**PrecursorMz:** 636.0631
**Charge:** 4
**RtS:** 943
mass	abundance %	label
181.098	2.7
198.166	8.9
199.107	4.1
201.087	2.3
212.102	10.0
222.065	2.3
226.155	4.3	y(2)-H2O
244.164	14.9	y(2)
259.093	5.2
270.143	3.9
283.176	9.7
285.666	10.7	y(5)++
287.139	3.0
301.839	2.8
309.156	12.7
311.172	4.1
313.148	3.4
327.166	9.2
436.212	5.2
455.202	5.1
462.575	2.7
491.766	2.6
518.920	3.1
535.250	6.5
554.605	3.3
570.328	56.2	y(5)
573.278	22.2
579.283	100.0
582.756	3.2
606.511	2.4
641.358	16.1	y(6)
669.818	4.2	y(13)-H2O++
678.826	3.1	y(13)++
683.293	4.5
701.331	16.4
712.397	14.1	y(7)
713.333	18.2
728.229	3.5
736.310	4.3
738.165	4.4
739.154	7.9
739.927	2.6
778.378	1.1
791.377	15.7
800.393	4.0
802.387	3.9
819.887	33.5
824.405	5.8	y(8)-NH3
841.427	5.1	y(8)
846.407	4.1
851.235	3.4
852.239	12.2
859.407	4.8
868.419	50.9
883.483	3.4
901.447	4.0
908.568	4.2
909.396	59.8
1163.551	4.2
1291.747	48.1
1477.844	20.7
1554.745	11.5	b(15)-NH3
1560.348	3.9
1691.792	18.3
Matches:
1. QAEKEEAEKAATSPTEEAAPTQPK	90%
Calculated monoisotopic mass: 2540.2242 Da
Precursor error: -0.4 ppm
Share of listed intensity explained: 19%
Bonds covered: 6 of 23
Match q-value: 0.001
Neutral mass: 2540.223 Da

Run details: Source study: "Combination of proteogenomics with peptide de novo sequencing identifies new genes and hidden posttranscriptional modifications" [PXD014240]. Source organism: Sordaria macrospora. Sample conditions: strain: R19027 (wild type); genotype: wild type; genome: PRJNA391581; material: mycelium; time: 7 days; medium: BMM liquid medium; method: trypsin digestion, pH 8. The peptides result from digestion with trypsin.